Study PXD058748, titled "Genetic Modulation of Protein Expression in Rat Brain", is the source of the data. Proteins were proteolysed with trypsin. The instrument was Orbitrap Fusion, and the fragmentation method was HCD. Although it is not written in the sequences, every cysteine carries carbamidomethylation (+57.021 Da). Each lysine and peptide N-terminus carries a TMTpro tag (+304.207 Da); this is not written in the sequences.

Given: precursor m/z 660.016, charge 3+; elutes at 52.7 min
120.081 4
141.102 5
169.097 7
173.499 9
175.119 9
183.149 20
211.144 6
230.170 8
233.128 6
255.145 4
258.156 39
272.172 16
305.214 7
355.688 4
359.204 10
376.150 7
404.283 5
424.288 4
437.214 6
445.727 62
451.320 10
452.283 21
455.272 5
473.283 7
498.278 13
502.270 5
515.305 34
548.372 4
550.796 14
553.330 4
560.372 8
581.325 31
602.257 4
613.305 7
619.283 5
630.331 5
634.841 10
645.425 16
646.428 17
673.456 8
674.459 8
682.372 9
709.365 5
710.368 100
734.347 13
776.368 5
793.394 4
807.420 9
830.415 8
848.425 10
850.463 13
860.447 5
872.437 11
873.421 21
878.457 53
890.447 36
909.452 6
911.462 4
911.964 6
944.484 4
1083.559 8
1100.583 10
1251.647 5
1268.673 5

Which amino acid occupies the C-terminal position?
The residue is arginine (R).

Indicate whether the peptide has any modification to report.
None to report.

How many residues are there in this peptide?
Residue count: 14.

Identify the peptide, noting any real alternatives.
{"FEEPAPLPYDSRPR": 0.99}

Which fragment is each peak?
- 120.081: imm. F
- 141.102: int PA-CO
- 169.097: int PA
- 175.119: y1+
- 183.149: int PL-CO
- 211.144: int PL
- 255.145: y2-NH3+
- 258.156: y4++
- 272.172: y2+
- 305.214: tag ion
- 376.150: int PYD
- 424.288: a1+
- 437.214: y7-NH3++
- 445.727: y7++
- 452.283: b1+
- 498.278: y4-NH3+
- 502.270: y8++
- 515.305: y4+
- 550.796: y9++
- 553.330: a2+
- 581.325: b2+
- 613.305: y5-NH3+
- 619.283: int PYDSR
- 630.331: y5+
- 634.841: y11++
- 682.372: a3+
- 710.368: b3+
- 776.368: y6-NH3+
- 793.394: y6+
- 807.420: b4+
- 850.463: a5+
- 860.447: b5-H2O+
- 872.437: y7-H2O+
- 873.421: y7-NH3+
- 878.457: b5+
- 890.447: y7+
- 1083.559: y9-NH3+
- 1100.583: y9+
- 1251.647: y11-NH3+
- 1268.673: y11+

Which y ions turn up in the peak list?
y1, y2, y4, y5, y6, y7, y8, y9 and y11.

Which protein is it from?
Tight junction protein ZO-1 (Tjp1, A0A0G2K2P5), residues 1131 to 1144.

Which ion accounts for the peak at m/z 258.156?
The ion y4++ gives the peak at m/z 258.156; it corresponds to the last 4 residues (SRPR), charge 2+.